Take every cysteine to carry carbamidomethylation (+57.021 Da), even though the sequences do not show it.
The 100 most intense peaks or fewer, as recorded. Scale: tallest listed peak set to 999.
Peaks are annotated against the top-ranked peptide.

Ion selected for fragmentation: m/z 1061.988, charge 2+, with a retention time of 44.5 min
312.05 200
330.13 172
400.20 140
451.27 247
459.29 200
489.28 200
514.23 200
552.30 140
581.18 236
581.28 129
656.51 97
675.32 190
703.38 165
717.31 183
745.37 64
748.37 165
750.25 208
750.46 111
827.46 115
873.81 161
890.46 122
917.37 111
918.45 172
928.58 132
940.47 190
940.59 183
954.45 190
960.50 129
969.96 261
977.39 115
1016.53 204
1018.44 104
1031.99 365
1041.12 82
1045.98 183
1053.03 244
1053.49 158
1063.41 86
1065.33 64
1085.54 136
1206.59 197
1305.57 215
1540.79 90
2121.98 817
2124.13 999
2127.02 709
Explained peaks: 703.38 (y6) | 717.31 (b5) | 917.37 (b7) | 960.50 (y9) | 1053.49 (p-NH3++) | 1206.59 (y11) | 1305.57 (b11)
Proposed sequence: WEQLCAEM(+15.99)VAADMINVAR (prob. 90%)
Modifications: oxidation on M8 | Chemical formula: C89H143N25O29S3 | Calculated monoisotopic mass: 2121.9646 Da | Bonds covered: 5 of 17 | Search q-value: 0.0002 | From protein: GDP-mannose 4,6-dehydratase (gmd, A0A0H3C5Y5) | Protein positions: 334-351 | Measured neutral mass: 2121.961 Da | Residues whose order the peaks leave open: W1-C5, A6-E7, M8-V9, M13-R18

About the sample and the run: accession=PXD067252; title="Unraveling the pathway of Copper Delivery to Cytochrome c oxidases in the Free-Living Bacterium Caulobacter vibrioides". The sample was prepared from Caulobacter vibrioides NA1000. Experimental condition: strain: NA1000; material: whole cells. Protein cleavage by trypsin. Run on timsTOF Pro.